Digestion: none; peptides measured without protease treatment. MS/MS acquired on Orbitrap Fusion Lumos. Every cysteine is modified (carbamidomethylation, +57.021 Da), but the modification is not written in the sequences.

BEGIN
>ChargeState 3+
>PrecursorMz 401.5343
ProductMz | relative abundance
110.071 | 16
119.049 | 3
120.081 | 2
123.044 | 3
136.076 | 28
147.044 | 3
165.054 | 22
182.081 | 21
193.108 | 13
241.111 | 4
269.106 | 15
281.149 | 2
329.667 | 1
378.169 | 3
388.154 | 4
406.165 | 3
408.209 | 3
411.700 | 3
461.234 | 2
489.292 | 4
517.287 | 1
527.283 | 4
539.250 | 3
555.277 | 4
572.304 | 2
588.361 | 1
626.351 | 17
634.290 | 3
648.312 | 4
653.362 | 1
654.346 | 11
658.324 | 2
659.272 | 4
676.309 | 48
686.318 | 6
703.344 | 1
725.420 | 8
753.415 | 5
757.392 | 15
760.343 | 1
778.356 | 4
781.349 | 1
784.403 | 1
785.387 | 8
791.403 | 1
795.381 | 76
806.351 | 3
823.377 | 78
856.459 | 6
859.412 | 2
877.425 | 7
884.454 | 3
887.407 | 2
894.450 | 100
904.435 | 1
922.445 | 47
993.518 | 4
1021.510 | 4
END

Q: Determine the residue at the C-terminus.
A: It is tyrosine (Y).

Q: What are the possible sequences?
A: HMHNRFVVY
Match probability: 99%
Next best: none found

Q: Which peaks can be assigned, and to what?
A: 182.081 y1, 281.149 y2, 527.283 y4, 269.106 b2, 406.165 b3, 676.309 b5, 823.377 b6, 922.445 b7, 1021.510 b8, 388.154 b3-18, 806.351 b6-17, 904.435 b7-18, 241.111 a2, 378.169 a3, 648.312 a5, 795.381 a6, 894.450 a7, 993.518 a8, 408.209 int HNR, 517.287 int NRFV, 539.250 int MHNR, 555.277 int HNRF, 110.071 Imm-H, 120.081 Imm-F, 136.076 Imm-Y

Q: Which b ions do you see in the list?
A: b2, b3, b5, b6, b7 and b8.

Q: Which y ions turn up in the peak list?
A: y1, y2 and y4.

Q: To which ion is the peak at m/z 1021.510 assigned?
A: That peak, m/z 1021.510, is b8: the first 8 residues (HMHNRFVV), charge 1+.